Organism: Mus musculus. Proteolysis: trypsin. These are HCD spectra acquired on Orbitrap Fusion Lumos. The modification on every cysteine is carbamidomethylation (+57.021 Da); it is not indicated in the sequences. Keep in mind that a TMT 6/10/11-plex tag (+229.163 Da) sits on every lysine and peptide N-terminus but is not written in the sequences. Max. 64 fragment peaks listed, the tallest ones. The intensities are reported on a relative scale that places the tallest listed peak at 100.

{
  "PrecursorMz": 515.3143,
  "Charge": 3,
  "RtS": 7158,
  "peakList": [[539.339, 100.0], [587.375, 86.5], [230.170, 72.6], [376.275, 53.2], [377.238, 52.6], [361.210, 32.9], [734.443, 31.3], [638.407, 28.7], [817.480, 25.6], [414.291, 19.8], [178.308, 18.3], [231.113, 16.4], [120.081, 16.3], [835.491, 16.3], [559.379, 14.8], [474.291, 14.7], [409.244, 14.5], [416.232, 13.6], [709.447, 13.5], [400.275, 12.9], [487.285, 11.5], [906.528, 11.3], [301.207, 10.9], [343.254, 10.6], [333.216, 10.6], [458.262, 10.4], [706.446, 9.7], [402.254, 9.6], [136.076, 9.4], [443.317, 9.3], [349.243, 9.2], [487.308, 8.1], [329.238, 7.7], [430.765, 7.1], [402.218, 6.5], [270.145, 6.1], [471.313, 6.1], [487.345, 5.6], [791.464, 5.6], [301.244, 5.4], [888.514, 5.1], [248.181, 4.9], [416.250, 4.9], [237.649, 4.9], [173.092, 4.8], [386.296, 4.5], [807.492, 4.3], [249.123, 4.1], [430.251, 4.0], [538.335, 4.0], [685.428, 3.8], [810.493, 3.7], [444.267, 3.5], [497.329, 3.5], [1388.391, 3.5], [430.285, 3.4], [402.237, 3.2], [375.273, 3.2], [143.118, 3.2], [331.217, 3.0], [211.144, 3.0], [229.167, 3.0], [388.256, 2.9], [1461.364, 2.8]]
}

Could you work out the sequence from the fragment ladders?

Charge 3+ and m/z 515.3143 put the neutral mass of the precursor at 1542.921 Da.

y series | from C-terminus | start H2O + H+ (19.018):
y1 376.275: +357.257 = K(+229.16)
y2 539.339: +163.064 = Y
y3 638.407: +99.068 = V
y4 709.447: +71.040 = A
y5 810.493: +101.046 = T
Last y ion to MH+: 733.44 = an open gap

b series | from N-terminus | start H+ (1.007):
b1 377.238: +376.231 = F with the terminal +229.16
b2 474.291: +97.053 = P
b3 587.375: +113.084 = L/I
b4 734.443: +147.068 = F
b5 835.491: +101.048 = T
b6 906.528: +71.037 = A
The whole peptide (MH+ - H2O) lies 619.39 above the last b ion, matching an open gap

So the match is FPLFTAVYK, and its mass works out to 1542.922 Da. Note that the steps do not separate L from I.

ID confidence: 99%
Interpreted peaks: 539.339 is y2, 587.375 is b3, 230.170 is tag ion, 376.275 is y1, 377.238 is b1, 734.443 is b4, 638.407 is y3, 817.480 is b5-18, 231.113 is FT-18 internal, 120.081 is F immonium, 835.491 is b5, 559.379 is a3, 474.291 is b2, 709.447 is y4, 906.528 is b6, 706.446 is a4, 136.076 is Y immonium, 349.243 is a1, 888.514 is b6-18, 173.092 is TA internal, 807.492 is a5, 249.123 is FT internal, 810.493 is y5, 211.144 is PL internal